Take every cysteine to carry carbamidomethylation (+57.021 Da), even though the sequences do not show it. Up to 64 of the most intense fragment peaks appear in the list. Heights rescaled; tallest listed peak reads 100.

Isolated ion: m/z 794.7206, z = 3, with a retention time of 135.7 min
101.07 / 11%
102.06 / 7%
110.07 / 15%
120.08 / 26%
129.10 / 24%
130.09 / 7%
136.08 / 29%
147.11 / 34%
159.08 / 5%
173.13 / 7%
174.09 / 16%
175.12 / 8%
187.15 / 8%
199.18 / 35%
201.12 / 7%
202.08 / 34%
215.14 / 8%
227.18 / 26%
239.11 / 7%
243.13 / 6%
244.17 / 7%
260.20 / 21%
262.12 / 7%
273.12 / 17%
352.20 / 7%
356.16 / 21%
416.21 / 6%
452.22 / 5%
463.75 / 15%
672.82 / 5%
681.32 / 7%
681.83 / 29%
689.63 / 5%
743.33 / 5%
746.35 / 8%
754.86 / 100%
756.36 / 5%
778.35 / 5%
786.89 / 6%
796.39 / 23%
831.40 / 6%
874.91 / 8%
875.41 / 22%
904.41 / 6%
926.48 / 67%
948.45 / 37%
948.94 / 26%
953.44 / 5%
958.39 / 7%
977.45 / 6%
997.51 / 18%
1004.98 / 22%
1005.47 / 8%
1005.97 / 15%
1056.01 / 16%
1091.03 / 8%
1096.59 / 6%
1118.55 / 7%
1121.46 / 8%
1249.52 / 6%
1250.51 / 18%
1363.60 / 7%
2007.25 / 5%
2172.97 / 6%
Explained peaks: y1 +K = 147.11 | y7 = 926.48 | y7 2+ = 463.75 | y8 +A = 997.51 | y9 +V = 1096.59 | y14 2+ = 831.40 | y15 2+ +S = 874.91 | y16 2+ +F = 948.45 | y17 2+ +L = 1004.98 | y19 2+ +AT = 1091.03 | b2 +NS = 202.08 | b3 +A = 273.12 | y1-H2O = 129.10 | y1-NH3 = 130.09 | y13-H2O 2+ = 786.89 | b4-H2O = 356.16 | a2 = 174.09 | int(SA) = 159.08 | int(TL-CO) = 187.15 | int(TL) = 215.14 | imm. E = 102.06 | imm. H = 110.07 | imm. F = 120.08 | imm. Y = 136.08
Putative peptide: NSATLFSASDYEVAPPEYHRK (confidence 99%)
Mods: none | Molecular formula: C106H156N28O35 | Precursor error: +4.7 ppm | Backbone bonds with an ion: 10 of 20 | From protein: Mortality factor 4-like protein 1 (MORF4L1, Q9UBU8) | Precursor neutral mass: 2381.140 Da | Order not shown by the fragments: N1-S2, A8-E12, P15-R20

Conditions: The origin of the sample is Homo sapiens. The sample: material: cell line; strain: TOV112DR. Digestion: trypsin. Fragmentation = HCD.